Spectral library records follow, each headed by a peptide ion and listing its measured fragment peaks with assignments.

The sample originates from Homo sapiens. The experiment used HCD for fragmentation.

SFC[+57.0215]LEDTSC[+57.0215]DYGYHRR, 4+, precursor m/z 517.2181
143.081=6
143.118=57
147.113=13
155.118=6
158.092=6 = y1-NH3
162.092=9
171.076=8 = int TS-H2O
171.113=18
173.092=14
173.129=8
175.119=36 = y1
183.113=8
189.087=11 = int TS
207.113=82 = a2
215.139=14 = int LE-CO
229.100=8
235.107=16 = b2
243.133=14 = int LE
246.127=46 = int C[+57.0215]L-CO
248.070=6 = int SC[+57.0215]
274.122=13 = int C[+57.0215]L
276.064=9 = int C[+57.0215]D
304.129=20
344.686=9 = y5++
395.138=30 = b3
403.161=7
417.211=13
417.704=11 = y6-NH3++
426.217=100 = y6++
447.223=7
451.253=9 = y3-NH3
468.270=6
477.240=10
482.743=46
483.733=35 = y7++
538.261=7
538.761=9
547.265=85
555.234=9 = y8-NH3++
563.745=62 = y8++
564.739=9
575.294=7
598.756=9
603.807=59
607.261=64 = y9++
614.315=6 = y4-NH3
615.337=10
657.786=19 = y10++
660.353=12
671.338=12 = y5-NH3
703.862=7
704.369=8
706.293=11 = y11-H2O++
715.295=15 = y11++
716.398=14
747.383=10
761.812=10
770.818=16 = y12-H2O++
780.324=6
834.401=7 = y6-NH3
876.418=10
947.447=8
949.430=9 = y7-NH3
1091.542=7
Reliability: 99%

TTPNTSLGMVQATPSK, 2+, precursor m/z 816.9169
120.475=2
130.086=8 = y1-NH3
136.076=2
147.113=5 = y1
156.490=2
164.637=2
167.055=5
175.107=4 = a2
184.108=4 = int PN-CO
192.841=4
203.102=7 = b2
212.103=33 = int PN
225.044=4
234.145=6 = y2
239.095=16
283.564=3
285.009=4
293.046=3
294.951=21
295.140=7 = int TPN-H2O
299.061=29
301.060=3
313.151=31 = int TPN
331.196=55 = y3
355.070=39
357.069=15
359.026=5
359.467=4
399.244=4
432.244=19 = y4
495.258=14
501.643=4
503.277=4 = y5
513.270=4 = int PNTSL
528.271=6
567.349=5
605.264=8
606.253=4
631.338=8 = y6
653.339=5
692.256=8
706.864=30 = y14-H2O++
715.867=100 = y14++
730.411=15 = y7
786.400=6
799.424=18
861.453=15 = y8
918.471=70 = y9
1031.560=19 = y10
1100.552=7
1118.581=26 = y11
1205.547=5
1219.638=20 = y12
1333.679=7 = y13
1430.730=7 = y14
1431.740=7 = y14 isotope
Reliability: 99%

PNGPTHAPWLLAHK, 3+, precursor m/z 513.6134
110.072=75 = immonium H
115.087=8
120.081=13
125.071=9
129.102=20 = y1-H2O
130.086=14 = y1-NH3
136.076=20
147.113=23 = y1
156.076=11
167.081=16
184.108=10 = a2
209.104=22 = int HA
212.103=31 = b2
249.159=15
256.145=16 = int PW-CO
265.154=17
266.161=25 = y2-H2O
284.138=31 = int PW
284.171=34 = y2
288.648=44
293.640=17 = b6-H2O++
294.134=14 = b6-NH3++
302.645=86 = b6++
324.166=12
329.651=10 = b7-NH3++
338.165=30 = b7++
355.209=26 = y3
397.223=17 = int PWL
423.751=15
432.186=9
432.758=72 = y7++
449.222=9
450.195=9 = b5-NH3
464.225=17
465.734=9
467.224=14 = b5
468.294=32 = y4
492.710=8
507.943=12 = precursor-NH3+++
536.272=12 = b10++
563.369=9
576.285=10 = a6
578.264=14
581.378=45 = y5
587.262=8 = b6-NH3
604.282=24 = b6
647.326=18 = a7
658.298=13 = b7-NH3
664.368=27 = y12++
675.322=40 = b7
703.866=11
704.366=15
712.381=10 = y13-H2O++
712.877=19 = y13-NH3++
718.406=18 = int PWLLAH
721.388=39 = y13++
738.339=25
767.457=28 = y6
846.497=12
864.507=100 = y7
876.386=17
935.549=23 = y8
1004.481=59
1158.605=9
Reliability: 99%

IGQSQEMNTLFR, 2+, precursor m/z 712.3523
101.071=76 = immonium Q
102.055=5 = immonium E
104.053=5 = immonium M
110.072=21
120.081=45 = immonium F
129.102=30
136.076=16
143.118=15 = a2
147.113=18
169.061=6
171.113=21 = b2
175.119=42 = y1
185.165=5
186.087=20 = int GQ
188.140=6
198.087=7 = int QS-H2O
199.071=5
201.124=12
216.098=23 = int QS
217.134=5
233.166=14 = int LF-CO
242.149=5
244.166=6
261.161=6 = int LF
263.139=29
271.177=9 = a3
273.120=7 = int GQS
299.171=28 = b3
322.186=19 = y2
327.131=11
331.125=13
368.191=6 = b4-H2O
386.202=11 = b4
428.286=39
435.269=11 = y3
468.296=5
536.317=16 = y4
618.299=21 = y10-H2O++
619.294=5
647.310=12
650.363=43 = y5
651.354=6
669.427=7
676.687=5
677.018=6
694.330=6
703.843=6 = precursor-NH3++
735.414=6
740.469=25
781.399=70 = y6
853.547=12
861.447=31
892.430=5 = y7-H2O
910.444=66 = y7
981.608=11
1006.550=13
1021.478=16 = y8-NH3
1038.500=56 = y8
1108.514=13 = y9-NH3
1125.535=100 = y9
1127.528=16
1162.563=12
1293.574=5 = y11-NH3
1310.619=33 = y11
Reliability: 99%